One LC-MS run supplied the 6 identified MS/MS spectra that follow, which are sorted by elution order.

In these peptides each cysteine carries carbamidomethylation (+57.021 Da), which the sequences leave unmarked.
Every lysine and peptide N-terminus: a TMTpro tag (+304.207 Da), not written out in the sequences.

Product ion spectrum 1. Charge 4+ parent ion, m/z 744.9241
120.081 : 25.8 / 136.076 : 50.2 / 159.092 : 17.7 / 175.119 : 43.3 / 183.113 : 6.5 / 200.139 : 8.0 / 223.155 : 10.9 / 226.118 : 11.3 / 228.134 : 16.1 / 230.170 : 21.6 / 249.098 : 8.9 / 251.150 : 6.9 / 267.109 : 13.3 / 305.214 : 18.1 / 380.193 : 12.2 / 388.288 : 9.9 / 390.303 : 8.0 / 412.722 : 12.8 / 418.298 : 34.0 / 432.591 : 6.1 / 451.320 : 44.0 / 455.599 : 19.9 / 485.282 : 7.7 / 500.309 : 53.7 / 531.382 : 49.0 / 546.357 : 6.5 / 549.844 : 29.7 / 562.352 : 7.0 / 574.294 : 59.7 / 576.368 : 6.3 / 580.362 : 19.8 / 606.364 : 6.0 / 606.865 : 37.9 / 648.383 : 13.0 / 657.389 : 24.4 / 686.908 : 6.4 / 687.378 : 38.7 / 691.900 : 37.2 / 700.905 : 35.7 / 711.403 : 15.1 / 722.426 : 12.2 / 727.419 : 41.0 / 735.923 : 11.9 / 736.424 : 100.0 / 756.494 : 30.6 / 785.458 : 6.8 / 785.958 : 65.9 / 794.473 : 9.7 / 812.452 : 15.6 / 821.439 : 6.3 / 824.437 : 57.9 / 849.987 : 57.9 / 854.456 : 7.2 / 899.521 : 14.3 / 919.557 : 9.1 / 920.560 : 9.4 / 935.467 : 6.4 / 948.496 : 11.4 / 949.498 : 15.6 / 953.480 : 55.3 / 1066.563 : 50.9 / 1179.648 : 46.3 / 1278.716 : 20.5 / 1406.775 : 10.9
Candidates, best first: {"KFDVNTSAVQVLIEHIGNLDR": 0.99}
Modified residues: only the fixed ones; Chemical formula: C120[13C]14H220N32[15N]4O39; Error: -0.6 ppm; Bonds covered: 15 of 20
Assignments: [(175.119, "y1 +R"), (574.294, "y5"), (687.378, "y6 +I"), (824.437, "y7 +H"), (412.722, "y7++"), (953.480, "y8 +E"), (1066.563, "y9 +I"), (1179.648, "y10 +L"), (1278.716, "y11 +V"), (1406.775, "y12 +Q"), (500.309, "b3++ +KFD"), (549.844, "b4++ +V"), (606.865, "b5++ +N"), (657.389, "b6++ +T"), (700.905, "b7++ +S"), (736.424, "b8++ +A"), (785.958, "b9++ +V"), (849.987, "b10++ +Q"), (899.521, "b11++ +V"), (935.467, "y8-H2O"), (648.383, "b6-H2O++"), (691.900, "b7-H2O++"), (727.419, "b8-H2O++"), (200.139, "VQ-CO internal"), (223.155, "HI-CO internal"), (228.134, "VQ internal"), (249.098, "EH-H2O internal"), (251.150, "HI internal"), (267.109, "EH internal"), (380.193, "IEH internal"), (120.081, "immonium F"), (305.214, "cleaved tag")]

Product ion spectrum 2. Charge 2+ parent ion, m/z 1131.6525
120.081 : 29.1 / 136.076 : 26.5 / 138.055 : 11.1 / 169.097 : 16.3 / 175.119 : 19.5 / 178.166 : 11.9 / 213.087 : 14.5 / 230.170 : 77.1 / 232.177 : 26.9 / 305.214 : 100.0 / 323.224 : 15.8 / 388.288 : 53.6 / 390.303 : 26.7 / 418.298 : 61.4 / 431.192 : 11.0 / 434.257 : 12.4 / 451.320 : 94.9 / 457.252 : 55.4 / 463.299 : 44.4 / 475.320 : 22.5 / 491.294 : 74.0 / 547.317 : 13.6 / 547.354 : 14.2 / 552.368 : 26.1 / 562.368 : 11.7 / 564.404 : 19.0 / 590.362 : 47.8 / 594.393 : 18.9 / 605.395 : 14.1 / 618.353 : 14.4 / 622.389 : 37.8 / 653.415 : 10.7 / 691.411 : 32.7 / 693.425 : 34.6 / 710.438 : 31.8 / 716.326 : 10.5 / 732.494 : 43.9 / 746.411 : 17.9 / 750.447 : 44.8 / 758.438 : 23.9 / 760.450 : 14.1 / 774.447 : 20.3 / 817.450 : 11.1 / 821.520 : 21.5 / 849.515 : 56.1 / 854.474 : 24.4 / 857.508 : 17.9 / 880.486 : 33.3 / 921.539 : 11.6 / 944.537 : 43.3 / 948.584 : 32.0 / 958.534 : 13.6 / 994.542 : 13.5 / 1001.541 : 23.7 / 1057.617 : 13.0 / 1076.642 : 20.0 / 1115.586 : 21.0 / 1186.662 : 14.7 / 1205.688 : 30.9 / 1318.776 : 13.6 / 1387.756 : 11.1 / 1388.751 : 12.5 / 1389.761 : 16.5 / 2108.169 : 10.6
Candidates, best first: {"LGFAGVVQEISFGTTK": 0.99}
Modified residues: only the fixed ones; Chemical formula: C92[13C]14H170N20[15N]4O29; Error: -0.5 ppm; Bonds covered: 15 of 15; Source protein: T-complex protein 1 subunit epsilon (Cct5, P80316); Position in protein: 353-368
Assignments: [(451.320, "y1 +K"), (552.368, "y2 +T"), (653.415, "y3 +T"), (710.438, "y4 +G"), (857.508, "y5 +F"), (944.537, "y6 +S"), (1057.617, "y7 +I"), (1186.662, "y8 +E"), (418.298, "b1 +L"), (475.320, "b2 +G"), (622.389, "b3 +F"), (693.425, "b4 +A"), (750.447, "b5 +G"), (849.515, "b6 +V"), (948.584, "b7 +V"), (1076.642, "b8 +Q"), (1205.688, "b9 +E"), (1318.776, "b10 +I"), (390.303, "a1"), (594.393, "a3"), (821.520, "a6"), (120.081, "immonium F"), (305.214, "cleaved tag")]
Probably mixed in: GGQAQATQGYLEDEHAGAHAEEAFFNTILPAFDPALK, charge 4, m/z 1131.58; its peaks: b3 547.317, y2 564.404, b4 618.353, y4 732.494, b5 746.411, b6 817.450

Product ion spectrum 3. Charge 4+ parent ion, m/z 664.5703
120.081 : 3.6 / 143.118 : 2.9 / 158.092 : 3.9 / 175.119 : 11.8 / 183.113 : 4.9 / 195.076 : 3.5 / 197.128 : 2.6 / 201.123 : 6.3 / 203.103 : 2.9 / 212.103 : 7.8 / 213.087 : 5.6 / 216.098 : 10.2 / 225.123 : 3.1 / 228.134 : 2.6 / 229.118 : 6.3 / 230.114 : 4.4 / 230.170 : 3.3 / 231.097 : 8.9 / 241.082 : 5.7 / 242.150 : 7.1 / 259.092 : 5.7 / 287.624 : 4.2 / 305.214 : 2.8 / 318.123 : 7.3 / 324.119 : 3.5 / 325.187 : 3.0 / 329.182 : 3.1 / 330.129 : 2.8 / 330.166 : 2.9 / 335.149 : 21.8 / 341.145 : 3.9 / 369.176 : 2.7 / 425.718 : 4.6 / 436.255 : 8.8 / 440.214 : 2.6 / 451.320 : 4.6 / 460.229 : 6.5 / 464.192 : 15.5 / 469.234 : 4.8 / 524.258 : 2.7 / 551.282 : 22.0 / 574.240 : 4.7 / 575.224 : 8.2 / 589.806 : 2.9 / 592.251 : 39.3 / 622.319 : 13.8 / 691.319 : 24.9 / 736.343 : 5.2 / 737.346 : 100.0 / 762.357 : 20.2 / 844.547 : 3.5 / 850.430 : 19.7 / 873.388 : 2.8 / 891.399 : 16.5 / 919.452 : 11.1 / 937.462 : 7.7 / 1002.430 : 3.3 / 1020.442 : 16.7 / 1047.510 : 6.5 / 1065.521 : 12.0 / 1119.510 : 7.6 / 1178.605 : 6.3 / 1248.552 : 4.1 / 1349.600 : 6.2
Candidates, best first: {"MDADLSQLQTEVEEAVQECR": 0.99}
Modified residues: only the fixed ones; Chemical formula: C102[13C]7H180N28[15N]2O42S2; Error: +1.2 ppm; Bonds covered: 19 of 19; Source protein: Myosin-7 (Myh7, Q91Z83); Position in protein: 1730-1749
Assignments: [(175.119, "y1 +R"), (335.149, "y2 +C"), (464.192, "y3 +E"), (592.251, "y4 +Q"), (691.319, "y5 +V"), (762.357, "y6 +A"), (891.399, "y7 +E"), (1020.442, "y8 +E"), (1119.510, "y9 +V"), (1248.552, "y10 +E"), (1349.600, "y11 +T"), (436.255, "b1 +M"), (551.282, "b2 +D"), (622.319, "b3 +A"), (737.346, "b4 +D"), (850.430, "b5 +L"), (937.462, "b6 +S"), (1065.521, "b7 +Q"), (1178.605, "b8 +L"), (158.092, "y1-NH3"), (318.123, "y2-NH3"), (574.240, "y4-H2O"), (575.224, "y4-NH3"), (287.624, "y4-H2O++"), (873.388, "y7-H2O"), (1002.430, "y8-H2O"), (919.452, "b6-H2O"), (1047.510, "b7-H2O"), (183.113, "LS-H2O internal"), (201.123, "LS internal"), (203.103, "TE-CO internal"), (212.103, "QT-H2O internal"), (213.087, "TE-H2O internal"), (216.098, "SQ internal"), (228.134, "VQ internal"), (229.118, "DL internal"), (230.114, "QT internal"), (231.097, "TE internal"), (241.082, "EE-H2O internal"), (242.150, "QL internal"), (259.092, "EE internal"), (329.182, "LSQ internal"), (330.129, "EEA internal"), (330.166, "TEV internal"), (305.214, "cleaved tag")]

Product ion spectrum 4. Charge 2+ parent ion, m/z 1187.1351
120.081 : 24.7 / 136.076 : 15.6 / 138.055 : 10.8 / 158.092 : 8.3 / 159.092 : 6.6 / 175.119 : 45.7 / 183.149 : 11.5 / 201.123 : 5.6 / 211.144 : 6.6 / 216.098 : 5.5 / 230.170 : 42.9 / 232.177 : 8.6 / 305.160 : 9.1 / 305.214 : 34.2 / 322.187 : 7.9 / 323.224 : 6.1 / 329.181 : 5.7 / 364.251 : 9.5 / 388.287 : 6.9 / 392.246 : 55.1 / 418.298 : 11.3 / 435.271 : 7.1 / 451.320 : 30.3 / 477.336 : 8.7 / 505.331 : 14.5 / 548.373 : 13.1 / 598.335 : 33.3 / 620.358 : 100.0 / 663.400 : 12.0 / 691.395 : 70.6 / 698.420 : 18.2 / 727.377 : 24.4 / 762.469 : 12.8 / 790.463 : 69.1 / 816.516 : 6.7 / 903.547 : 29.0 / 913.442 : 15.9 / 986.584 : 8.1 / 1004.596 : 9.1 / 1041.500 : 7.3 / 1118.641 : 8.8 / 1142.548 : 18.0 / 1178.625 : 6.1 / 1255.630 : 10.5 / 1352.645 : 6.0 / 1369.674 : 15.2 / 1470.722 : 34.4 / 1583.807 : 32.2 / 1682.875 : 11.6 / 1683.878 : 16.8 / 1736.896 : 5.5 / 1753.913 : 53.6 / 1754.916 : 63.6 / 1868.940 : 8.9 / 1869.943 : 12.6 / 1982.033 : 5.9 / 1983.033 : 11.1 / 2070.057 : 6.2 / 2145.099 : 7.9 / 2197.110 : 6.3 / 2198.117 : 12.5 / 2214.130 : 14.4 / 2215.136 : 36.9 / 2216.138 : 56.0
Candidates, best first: {"SLDAVITNLTQGEEYLFR": 0.99}
Modified residues: only the fixed ones; Chemical formula: C100[13C]7H170N24[15N]2O34; Error: +0.3 ppm; Bonds covered: 16 of 17
Assignments: [(175.119, "y1 +R"), (322.187, "y2 +F"), (435.271, "y3 +L"), (598.335, "y4 +Y"), (727.377, "y5 +E"), (913.442, "y7 +GE"), (1041.500, "y8 +Q"), (1142.548, "y9 +T"), (1255.630, "y10 +L"), (1369.674, "y11 +N"), (1470.722, "y12 +T"), (1583.807, "y13 +I"), (1682.875, "y14 +V"), (1753.913, "y15 +A"), (1868.940, "y16 +D"), (1982.033, "y17 +L"), (392.246, "b1 +S"), (505.331, "b2 +L"), (620.358, "b3 +D"), (691.395, "b4 +A"), (790.463, "b5 +V"), (903.547, "b6 +I"), (1004.596, "b7 +T"), (1118.641, "b8 +N"), (158.092, "y1-NH3"), (305.160, "y2-NH3"), (1352.645, "y11-NH3"), (1736.896, "y15-NH3"), (986.584, "b7-H2O"), (364.251, "a1"), (477.336, "a2"), (663.400, "a4"), (762.469, "a5"), (1178.625, "parent-NH3++"), (216.098, "TN internal"), (329.181, "ITN internal"), (120.081, "immonium F"), (136.076, "immonium Y"), (305.214, "cleaved tag"), (1683.878, "y14 isotope"), (1754.916, "y15 isotope"), (1869.943, "y16 isotope"), (1983.033, "y17 isotope")]

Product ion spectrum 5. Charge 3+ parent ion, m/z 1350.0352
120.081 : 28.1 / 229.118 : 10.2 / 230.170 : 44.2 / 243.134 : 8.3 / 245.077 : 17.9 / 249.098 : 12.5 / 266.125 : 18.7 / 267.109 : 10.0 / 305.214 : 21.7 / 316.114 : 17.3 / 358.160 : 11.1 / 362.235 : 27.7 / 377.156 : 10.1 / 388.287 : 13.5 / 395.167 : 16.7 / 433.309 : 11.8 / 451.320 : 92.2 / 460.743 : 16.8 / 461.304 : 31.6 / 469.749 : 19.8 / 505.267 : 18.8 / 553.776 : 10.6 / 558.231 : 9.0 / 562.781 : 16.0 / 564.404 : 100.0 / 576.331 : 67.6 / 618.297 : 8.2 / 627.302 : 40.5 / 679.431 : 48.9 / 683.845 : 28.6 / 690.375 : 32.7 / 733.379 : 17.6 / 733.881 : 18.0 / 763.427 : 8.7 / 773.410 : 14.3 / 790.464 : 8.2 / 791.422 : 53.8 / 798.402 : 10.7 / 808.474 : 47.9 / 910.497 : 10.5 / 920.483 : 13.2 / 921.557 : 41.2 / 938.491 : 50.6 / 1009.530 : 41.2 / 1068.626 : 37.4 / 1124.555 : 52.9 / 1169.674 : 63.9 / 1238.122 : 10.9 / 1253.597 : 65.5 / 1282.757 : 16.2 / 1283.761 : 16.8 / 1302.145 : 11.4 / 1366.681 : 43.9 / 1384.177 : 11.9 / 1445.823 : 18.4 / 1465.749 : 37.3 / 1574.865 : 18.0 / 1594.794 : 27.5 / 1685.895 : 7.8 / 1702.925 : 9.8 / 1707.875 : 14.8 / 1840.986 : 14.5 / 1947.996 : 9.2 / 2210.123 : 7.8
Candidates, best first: {"GVDNTFADELVELSTALEHQEYITFLEDLK": 0.99}
Modified residues: only the fixed ones; Chemical formula: C170[13C]14H285N37[15N]4O60; Error: -0.6 ppm; Bonds covered: 24 of 29; Source protein: Complement component 1 Q subcomponent-binding protein, mitochondrial (C1qbp, O35658); Position in protein: 243-272
Assignments: [(451.320, "y1 +K"), (564.404, "y2 +L"), (679.431, "y3 +D"), (808.474, "y4 +E"), (921.557, "y5 +L"), (1068.626, "y6 +F"), (1169.674, "y7 +T"), (1282.757, "y8 +I"), (1445.823, "y9 +Y"), (1574.865, "y10 +E"), (1702.925, "y11 +Q"), (362.235, "b1 +G"), (461.304, "b2 +V"), (576.331, "b3 +D"), (690.375, "b4 +N"), (791.422, "b5 +T"), (938.491, "b6 +F"), (1009.530, "b7 +A"), (1124.555, "b8 +D"), (1253.597, "b9 +E"), (1366.681, "b10 +L"), (1465.749, "b11 +V"), (1594.794, "b12 +E"), (1707.875, "b13 +L"), (1302.145, "b21++"), (790.464, "y4-H2O"), (1685.895, "y11-NH3"), (773.410, "b5-H2O"), (433.309, "a2"), (763.427, "a5"), (910.497, "a6"), (229.118, "VE internal"), (243.134, "EL internal"), (245.077, "DE internal"), (249.098, "EH-H2O internal"), (266.125, "HQ internal"), (267.109, "EH internal"), (316.114, "ADE internal"), (358.160, "DEL internal"), (377.156, "EHQ-H2O internal"), (395.167, "EHQ internal"), (558.231, "HQEY internal"), (120.081, "immonium F"), (305.214, "cleaved tag"), (1283.761, "y8 isotope")]

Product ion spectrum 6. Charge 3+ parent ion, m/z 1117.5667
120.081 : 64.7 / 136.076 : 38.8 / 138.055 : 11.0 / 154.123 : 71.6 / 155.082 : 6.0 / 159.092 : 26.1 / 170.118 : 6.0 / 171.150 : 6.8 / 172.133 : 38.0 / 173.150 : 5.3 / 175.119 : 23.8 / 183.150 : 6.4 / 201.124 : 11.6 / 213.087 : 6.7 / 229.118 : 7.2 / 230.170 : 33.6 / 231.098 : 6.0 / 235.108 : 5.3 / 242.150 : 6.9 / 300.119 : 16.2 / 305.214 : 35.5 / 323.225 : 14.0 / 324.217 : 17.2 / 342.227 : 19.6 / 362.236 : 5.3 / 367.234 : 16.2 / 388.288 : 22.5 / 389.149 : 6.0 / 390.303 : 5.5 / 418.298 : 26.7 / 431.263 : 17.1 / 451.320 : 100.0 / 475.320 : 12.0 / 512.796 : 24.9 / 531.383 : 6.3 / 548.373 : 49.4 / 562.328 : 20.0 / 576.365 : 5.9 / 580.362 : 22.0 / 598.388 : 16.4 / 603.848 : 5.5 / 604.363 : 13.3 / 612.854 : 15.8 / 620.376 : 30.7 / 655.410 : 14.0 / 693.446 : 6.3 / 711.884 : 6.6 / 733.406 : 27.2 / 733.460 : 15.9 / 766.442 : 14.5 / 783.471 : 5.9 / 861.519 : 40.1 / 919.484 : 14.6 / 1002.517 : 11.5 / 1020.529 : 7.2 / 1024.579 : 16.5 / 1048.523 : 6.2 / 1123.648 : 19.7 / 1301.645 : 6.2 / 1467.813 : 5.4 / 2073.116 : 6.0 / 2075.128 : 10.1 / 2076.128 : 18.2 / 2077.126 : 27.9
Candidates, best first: {"MAILQYVTESMAYMLSANMDQGFK": 0.90}
Modified residues: only the fixed ones; Chemical formula: C136[13C]14H238N30[15N]4O43S4; Error: +2.0 ppm; Bonds covered: 10 of 23; Source protein: Very long-chain specific acyl-CoA dehydrogenase, mitochondrial (Acadvl, P50544); Position in protein: 387-410
Assignments: [(451.320, "y1 +K"), (598.388, "y2 +F"), (655.410, "y3 +G"), (783.471, "y4 +Q"), (1301.645, "y9"), (620.376, "b3 +MAI"), (733.460, "b4 +L"), (861.519, "b5 +Q"), (1024.579, "b6 +Y"), (1123.648, "b7 +V"), (766.442, "y4-NH3"), (120.081, "immonium F"), (136.076, "immonium Y"), (305.214, "cleaved tag")]

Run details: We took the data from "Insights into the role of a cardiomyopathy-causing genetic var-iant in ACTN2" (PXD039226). The sample material stems from Mus musculus. E15.5 ventricular samples prepared and TMTpro 16-plex labelled with the EasyPep mini MS sample prep kit; LC-MS/MS on a Q Exactive HF; Proteome Discoverer 2.2 search against UniProt at 5% FDR. Sample details: strain: C57BL/6J; material: embryonic heart ventricle; time: embryonic day 15.5; multiplexed genotypes: wild type and homozygous Actn2 p.Met228Thr (6 each). Enzymatic digestion was performed using trypsin. The measurements were made on Q Exactive HF.